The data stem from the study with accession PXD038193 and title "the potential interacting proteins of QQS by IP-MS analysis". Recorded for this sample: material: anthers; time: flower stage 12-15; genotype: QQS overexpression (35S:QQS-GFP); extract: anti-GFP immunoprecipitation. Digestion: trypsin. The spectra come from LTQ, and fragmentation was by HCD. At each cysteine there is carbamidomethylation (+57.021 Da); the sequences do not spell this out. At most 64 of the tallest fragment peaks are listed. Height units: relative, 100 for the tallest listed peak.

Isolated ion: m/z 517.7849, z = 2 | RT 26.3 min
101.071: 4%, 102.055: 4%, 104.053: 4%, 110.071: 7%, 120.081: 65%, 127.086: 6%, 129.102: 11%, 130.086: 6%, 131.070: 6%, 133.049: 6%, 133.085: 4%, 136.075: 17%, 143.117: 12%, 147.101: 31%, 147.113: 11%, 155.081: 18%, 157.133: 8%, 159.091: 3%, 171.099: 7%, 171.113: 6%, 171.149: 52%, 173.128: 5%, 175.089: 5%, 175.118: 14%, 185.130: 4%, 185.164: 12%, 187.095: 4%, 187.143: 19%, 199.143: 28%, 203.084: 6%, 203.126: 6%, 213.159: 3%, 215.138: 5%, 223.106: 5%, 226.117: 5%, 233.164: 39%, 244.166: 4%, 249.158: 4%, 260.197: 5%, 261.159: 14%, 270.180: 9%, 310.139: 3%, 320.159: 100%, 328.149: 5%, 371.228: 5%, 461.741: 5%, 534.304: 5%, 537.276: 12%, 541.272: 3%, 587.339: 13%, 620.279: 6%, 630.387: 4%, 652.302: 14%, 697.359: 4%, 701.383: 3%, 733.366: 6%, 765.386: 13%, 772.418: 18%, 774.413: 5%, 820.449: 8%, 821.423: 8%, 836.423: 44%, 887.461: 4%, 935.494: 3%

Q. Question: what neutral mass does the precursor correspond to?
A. A neutral mass of 1033.555 Da follows from (m/z − 1.00728) × 2.

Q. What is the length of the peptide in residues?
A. The peptide has 9 residues.

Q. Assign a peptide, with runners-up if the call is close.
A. VVALDQSFR (confident)

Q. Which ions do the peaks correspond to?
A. 101.071 = immonium Q; 120.081 = immonium F; 171.149 = a2; 175.118 = y1; 199.143 = b2; 270.180 = b3; 537.276 = y4; 652.302 = y5; 765.386 = y6; 836.423 = y7; 935.494 = y8